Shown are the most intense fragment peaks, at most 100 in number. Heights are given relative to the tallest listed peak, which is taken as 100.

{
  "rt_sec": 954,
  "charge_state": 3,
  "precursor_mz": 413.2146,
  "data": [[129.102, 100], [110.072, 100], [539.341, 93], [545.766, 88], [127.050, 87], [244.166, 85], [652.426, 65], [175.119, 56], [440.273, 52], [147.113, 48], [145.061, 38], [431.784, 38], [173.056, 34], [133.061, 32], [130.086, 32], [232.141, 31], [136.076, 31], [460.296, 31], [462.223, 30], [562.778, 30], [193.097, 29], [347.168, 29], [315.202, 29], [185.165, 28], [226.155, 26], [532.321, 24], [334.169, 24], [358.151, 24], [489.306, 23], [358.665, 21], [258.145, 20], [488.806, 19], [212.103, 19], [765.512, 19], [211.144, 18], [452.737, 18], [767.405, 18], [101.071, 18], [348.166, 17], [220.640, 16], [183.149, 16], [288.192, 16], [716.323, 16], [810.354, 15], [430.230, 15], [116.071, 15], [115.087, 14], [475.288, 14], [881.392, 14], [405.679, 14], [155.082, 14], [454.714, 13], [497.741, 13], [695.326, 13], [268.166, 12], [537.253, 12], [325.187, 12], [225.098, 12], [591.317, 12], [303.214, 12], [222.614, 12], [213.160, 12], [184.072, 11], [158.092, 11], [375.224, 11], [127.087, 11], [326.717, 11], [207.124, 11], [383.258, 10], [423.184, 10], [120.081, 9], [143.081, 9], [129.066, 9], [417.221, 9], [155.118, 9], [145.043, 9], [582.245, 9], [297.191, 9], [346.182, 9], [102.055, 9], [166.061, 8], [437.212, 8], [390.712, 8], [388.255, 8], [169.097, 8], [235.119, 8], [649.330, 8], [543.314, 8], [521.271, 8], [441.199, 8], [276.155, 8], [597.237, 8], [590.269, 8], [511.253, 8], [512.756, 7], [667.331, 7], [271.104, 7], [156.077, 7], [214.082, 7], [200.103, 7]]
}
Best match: IYH[Carbamidomethyl]SHIDAPK, 30%; alternatively [Carbamidomethyl]-IYHSHIDAPK, 25%
The peaks do not settle the modification site.
Measured neutral mass: 1236.622 Da
Matched peaks (best match): imm H at 110.072, y1-18 at 129.102, y1-17 at 130.086, imm Y at 136.076, y1 at 147.113, y2-18 at 226.155, y2 at 244.166, y3-18 at 297.191, y3 at 315.202, b5^2+ at 348.166, y4 at 430.230, HIDA internal at 437.212, b7^2+ at 462.223, b8^2+ at 497.741, y5 at 543.314, y9^2+ at 562.778, YH[Carbamidomethyl]SH internal at 582.245, a5 at 667.331, b5 at 695.326, y7 at 767.405

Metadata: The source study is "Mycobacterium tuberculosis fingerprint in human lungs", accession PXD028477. Organisms in this study: Homo sapiens and Mycobacterium tuberculosis H37Rv. Sample details: material: exhaled breath condensate; extract: total protein, trypsin digest. The protease here was trypsin. Measured on Q Exactive HF-X.